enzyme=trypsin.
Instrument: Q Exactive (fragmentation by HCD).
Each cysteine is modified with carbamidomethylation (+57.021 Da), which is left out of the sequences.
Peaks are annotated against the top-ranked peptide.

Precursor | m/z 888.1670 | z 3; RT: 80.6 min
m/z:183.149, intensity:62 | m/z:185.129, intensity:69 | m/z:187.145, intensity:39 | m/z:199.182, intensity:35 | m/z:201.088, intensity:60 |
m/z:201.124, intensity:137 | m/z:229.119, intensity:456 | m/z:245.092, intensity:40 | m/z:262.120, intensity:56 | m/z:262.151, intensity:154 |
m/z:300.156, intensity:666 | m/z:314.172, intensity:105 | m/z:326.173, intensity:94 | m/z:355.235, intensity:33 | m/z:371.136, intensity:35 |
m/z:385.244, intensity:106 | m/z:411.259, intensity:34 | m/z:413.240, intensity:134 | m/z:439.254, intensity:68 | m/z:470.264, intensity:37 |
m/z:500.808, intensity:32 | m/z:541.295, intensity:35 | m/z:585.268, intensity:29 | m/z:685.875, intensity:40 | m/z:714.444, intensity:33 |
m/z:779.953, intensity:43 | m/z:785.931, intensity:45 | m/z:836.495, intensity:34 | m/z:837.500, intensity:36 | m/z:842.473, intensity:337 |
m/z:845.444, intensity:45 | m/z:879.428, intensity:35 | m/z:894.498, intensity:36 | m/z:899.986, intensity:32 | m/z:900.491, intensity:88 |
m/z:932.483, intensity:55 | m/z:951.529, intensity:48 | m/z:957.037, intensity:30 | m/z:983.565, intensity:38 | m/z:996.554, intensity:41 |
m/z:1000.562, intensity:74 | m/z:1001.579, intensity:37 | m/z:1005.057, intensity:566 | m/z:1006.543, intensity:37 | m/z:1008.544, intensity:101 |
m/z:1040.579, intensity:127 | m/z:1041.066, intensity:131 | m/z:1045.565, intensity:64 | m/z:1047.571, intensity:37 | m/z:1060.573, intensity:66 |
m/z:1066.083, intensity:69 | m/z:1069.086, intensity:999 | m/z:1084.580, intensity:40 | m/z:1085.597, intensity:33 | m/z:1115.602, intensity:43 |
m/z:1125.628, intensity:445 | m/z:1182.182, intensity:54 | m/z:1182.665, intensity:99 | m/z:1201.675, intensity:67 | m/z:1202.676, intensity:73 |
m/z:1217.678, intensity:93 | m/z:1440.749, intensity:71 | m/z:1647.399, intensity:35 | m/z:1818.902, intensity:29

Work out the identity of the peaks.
[(685.88, "y12^2"), (785.93, "y14^2 +IS"), (842.47, "y15^2 +I"), (899.99, "y16^2 +D"), (1005.06, "y18^2 +PI"), (1040.58, "y19^2 +A"), (1069.09, "y20^2 +G"), (1125.63, "y21^2 +I"), (1217.68, "y23^2 +AL"), (229.12, "b2 +VE"), (300.16, "b3 +A"), (413.24, "b4 +L"), (983.57, "y8-NH3"), (1440.75, "y13-NH3"), (1060.57, "y20-NH3^2"), (201.12, "a2"), (385.24, "a4"), (185.13, "internal-AL"), (201.09, "internal-EA"), (314.17, "internal-EAL"), (326.17, "internal-PID"), (355.24, "internal-ALIG"), (439.25, "internal-PIDI")]

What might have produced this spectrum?
VEALIGAPIDIISTGPDRNETIVLR
Assignment confidence: confident

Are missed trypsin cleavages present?
1 found, after R18.